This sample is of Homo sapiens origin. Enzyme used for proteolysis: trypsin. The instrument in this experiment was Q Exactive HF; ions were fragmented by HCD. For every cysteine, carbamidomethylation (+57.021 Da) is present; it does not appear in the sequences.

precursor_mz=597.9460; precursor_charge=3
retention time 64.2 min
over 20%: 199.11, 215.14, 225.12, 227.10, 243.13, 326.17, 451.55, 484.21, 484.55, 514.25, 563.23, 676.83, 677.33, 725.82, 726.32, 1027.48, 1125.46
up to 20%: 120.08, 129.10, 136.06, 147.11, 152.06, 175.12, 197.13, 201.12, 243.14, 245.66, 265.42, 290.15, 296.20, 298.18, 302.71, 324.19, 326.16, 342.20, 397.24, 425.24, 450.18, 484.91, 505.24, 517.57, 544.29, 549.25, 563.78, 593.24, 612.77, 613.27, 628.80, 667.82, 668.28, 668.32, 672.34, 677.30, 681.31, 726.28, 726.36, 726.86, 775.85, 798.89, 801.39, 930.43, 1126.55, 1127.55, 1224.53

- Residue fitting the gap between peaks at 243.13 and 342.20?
  The gap amounts to 99.07; the matching residue is valine (V) at residue mass 99.07.

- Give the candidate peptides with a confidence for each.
  ELVPEVPEEQGS(+79.97)KDR (confidence 99%)

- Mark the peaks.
  175.12 y1, 197.13 int VP, 199.11 int PE-CO, 215.14 a2, 225.12 b2-H2O, 227.10 int PE, 243.13 b2, 290.15 y2, 324.19 b3-H2O, 326.17 int VPE, 342.20 b3, 425.24 int VPEV, 450.18 y7++, 484.21 y12+++, 484.55 y12+++ iso1, 514.25 y9-H3PO4++, 544.29 y5-H3PO4, 563.23 y9++, 563.78 y10-H3PO4++, 612.77 y10++, 668.28 y11-H2O++, 672.34 y6-H3PO4, 676.83 y12-H3PO4++, 677.30 y11++, 677.33 y12-H3PO4++ iso1, 681.31 int PEVPEE, 725.82 y12++, 726.32 y12++ iso1, 726.36 y13-H3PO4++, 801.39 y7-H3PO4, 930.43 y8-H3PO4, 1027.48 y9-H3PO4, 1125.46 y9, 1126.55 y10-H3PO4, 1127.55 y10-H3PO4 iso1, 1224.53 y10